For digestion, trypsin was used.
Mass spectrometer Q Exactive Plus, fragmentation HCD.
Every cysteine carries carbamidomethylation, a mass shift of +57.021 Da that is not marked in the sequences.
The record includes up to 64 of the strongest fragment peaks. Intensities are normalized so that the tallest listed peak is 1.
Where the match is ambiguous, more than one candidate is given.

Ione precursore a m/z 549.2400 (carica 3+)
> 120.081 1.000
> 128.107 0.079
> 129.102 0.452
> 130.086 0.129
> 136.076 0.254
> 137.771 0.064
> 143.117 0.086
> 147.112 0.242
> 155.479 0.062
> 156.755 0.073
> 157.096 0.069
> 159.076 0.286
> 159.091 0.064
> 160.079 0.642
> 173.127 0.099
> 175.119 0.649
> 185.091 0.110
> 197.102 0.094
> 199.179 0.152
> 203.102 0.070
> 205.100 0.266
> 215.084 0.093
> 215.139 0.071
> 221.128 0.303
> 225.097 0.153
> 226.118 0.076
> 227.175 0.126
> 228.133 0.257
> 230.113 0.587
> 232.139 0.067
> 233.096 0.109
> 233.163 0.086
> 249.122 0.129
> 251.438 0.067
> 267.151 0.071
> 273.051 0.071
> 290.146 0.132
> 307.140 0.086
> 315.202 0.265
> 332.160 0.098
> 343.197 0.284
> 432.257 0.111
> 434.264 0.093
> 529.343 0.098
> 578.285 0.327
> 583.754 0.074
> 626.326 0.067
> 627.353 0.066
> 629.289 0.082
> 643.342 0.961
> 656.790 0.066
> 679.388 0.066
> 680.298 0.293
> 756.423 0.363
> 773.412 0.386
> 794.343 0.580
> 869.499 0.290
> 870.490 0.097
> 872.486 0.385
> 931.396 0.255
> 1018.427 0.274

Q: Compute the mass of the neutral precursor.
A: The m/z less the proton mass (1.00728), all multiplied by 3, is 1644.698 Da.

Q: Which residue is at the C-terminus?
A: R = arginine.

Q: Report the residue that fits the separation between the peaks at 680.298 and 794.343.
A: The two peaks differ by 114.045; this matches asparagine (N), residue mass 114.043.

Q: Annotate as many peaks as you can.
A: 120.081 is imm F; 175.119 is y1; 794.343 is y6; 680.298 is y5; 1018.427 is y8; 205.100 is a2; 931.396 is y7; 290.146 is y2; 233.096 is b2; 215.084 is b2-18; 656.790 is y10^2+

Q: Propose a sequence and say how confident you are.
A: MTTFFSHNFNEDR
Confidence: 0.99